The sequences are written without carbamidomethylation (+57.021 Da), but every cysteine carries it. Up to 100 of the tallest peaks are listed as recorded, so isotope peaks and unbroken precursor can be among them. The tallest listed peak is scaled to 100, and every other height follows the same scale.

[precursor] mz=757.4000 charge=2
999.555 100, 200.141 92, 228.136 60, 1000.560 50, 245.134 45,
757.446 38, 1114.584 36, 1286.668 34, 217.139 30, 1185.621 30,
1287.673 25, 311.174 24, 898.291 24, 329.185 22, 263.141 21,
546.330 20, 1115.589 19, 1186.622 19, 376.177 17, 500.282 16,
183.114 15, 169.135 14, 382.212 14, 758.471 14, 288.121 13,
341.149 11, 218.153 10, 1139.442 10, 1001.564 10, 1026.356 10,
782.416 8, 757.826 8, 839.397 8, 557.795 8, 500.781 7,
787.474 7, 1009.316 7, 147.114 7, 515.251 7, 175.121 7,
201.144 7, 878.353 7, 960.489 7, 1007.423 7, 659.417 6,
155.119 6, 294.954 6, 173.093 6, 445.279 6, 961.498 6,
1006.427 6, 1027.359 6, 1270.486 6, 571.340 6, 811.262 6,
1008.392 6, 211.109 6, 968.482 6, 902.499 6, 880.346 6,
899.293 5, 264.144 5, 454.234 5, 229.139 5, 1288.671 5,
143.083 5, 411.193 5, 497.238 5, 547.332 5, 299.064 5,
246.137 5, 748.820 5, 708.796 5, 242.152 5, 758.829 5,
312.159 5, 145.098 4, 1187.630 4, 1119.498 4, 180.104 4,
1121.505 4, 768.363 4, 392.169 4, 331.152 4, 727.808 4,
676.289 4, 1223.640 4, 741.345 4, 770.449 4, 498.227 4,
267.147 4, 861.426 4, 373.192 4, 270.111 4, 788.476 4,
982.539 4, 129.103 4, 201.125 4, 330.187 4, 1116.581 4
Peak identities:
- 147.11: y1 +K
- 218.15: y2 +A
- 445.28: y4 +NI
- 546.33: y5 +T
- 659.42: y6 +I
- 787.47: y7 +Q
- 902.50: y8 +D
- 999.56: y9 +P
- 500.28: y9 2+
- 1114.58: y10 +D
- 557.80: y10 2+
- 1185.62: y11 +A
- 1286.67: y12 +T
- 228.14: b2 +NL
- 329.19: b3 +T
- 515.25: b5 +AD
- 968.48: b9
- 129.10: y1-H2O
- 201.13: y2-NH3
- 770.45: y7-NH3
- 211.11: b2-NH3
- 311.17: b3-H2O
- 312.16: b3-NH3
- 382.21: b4-H2O
- 497.24: b5-H2O
- 498.23: b5-NH3
- 200.14: a2
- 145.10: int. TA-CO
- 173.09: int. TA
- 242.15: int. QI
- 270.11: int. TAD-H2O
- 288.12: int. TAD
- 341.15: int. PDQ
- 454.23: int. PDQI
- 201.14: a2 isotope
- 229.14: b2 isotope
- 330.19: b3 isotope
- 500.78: y9 2+ isotope
- 547.33: y5 isotope
- 788.48: y7 isotope
- 1000.56: y9 isotope
- 1001.56: y9 2nd isotope
- 1115.59: y10 isotope
- 1186.62: y11 isotope
- 1187.63: y11 2nd isotope
- 1287.67: y12 isotope
- 1288.67: y12 2nd isotope
Candidate: NLTADPDQITNIAK - secure, 99%
Elemental formula: C64H108N18O24; Calculated mass: 1512.7784 Da; Precursor mass error: +4.7 ppm; Explained intensity: 62%; Cleavages seen: 11 of 13; From protein: N-acetylglucosamine-6-sulfatase (GNS, P15586); Residues: 480-493; Protein's organism: Homo sapiens

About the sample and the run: organism=Homo sapiens. Fragmentation was done with HCD.